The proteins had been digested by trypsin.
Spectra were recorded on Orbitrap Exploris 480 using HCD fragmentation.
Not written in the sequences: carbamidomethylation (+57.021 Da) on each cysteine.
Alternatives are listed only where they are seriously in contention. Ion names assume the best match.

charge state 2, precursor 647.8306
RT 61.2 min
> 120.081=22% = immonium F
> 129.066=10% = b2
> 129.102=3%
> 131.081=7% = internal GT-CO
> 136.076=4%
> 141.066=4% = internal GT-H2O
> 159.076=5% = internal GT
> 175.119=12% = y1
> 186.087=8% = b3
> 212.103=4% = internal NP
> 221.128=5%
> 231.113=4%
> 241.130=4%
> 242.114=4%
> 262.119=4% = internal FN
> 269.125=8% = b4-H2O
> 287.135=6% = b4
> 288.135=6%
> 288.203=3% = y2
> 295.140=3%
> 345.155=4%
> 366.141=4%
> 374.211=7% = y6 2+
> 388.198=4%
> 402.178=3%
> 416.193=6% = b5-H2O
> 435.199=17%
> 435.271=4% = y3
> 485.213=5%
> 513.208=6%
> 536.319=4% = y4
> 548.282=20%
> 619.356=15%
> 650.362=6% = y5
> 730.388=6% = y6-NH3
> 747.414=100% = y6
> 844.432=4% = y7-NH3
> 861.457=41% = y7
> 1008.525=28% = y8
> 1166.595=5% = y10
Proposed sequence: GAGTFNPNTFLR [secure, 99%]
Mods: none | Formula: C58H87N17O17 | Theoretical neutral mass: 1293.6466 Da | Precursor mass error: +0.0 ppm | Share of listed intensity explained: 73% | Cleavages seen: 10 of 11 | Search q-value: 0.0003 | Measured neutral mass: 1293.647 Da | Residues whose order the peaks leave open: G1-A2